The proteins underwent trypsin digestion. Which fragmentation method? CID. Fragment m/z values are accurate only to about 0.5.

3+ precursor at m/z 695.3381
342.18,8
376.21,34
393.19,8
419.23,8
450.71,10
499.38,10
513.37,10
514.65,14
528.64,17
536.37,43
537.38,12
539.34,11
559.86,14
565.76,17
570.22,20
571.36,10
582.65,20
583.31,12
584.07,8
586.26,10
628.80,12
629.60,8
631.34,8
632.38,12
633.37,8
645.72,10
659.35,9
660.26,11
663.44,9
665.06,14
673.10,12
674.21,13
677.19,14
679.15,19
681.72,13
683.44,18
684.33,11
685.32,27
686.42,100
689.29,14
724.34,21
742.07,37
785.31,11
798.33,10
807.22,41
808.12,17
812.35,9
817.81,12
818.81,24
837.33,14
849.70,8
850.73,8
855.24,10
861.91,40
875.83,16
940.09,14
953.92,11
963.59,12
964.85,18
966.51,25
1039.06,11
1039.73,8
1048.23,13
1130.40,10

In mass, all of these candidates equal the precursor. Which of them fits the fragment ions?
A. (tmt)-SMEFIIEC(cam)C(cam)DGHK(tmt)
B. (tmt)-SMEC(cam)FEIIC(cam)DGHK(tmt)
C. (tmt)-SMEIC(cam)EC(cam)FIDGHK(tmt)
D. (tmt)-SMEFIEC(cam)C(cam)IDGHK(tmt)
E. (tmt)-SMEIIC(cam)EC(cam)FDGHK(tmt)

(tmt)-SMEFIEC(cam)C(cam)IDGHK(tmt), listed as D.

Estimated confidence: confident, 99%
Assigned peaks:
376.21 → y1
513.37 → y2
570.22 → y3
685.32 → y4
798.33 → y5
559.86 → y7^2+
818.81 → y11^2+
724.34 → b4
837.33 → b5
966.51 → b6
689.29 → precursor-18^3+